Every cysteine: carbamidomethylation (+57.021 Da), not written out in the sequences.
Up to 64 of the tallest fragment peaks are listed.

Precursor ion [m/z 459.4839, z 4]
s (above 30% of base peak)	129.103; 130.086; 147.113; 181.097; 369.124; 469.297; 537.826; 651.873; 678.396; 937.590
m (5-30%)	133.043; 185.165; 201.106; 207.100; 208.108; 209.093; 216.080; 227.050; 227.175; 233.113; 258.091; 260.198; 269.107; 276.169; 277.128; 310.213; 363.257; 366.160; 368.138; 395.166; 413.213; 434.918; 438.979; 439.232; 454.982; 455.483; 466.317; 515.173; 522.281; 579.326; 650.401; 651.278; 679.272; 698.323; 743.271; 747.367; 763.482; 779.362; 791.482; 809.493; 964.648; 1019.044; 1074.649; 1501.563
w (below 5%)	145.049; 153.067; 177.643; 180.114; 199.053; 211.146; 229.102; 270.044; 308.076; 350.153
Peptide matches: no confident match

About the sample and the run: Organism: Homo sapiens. Instrument | Q Exactive.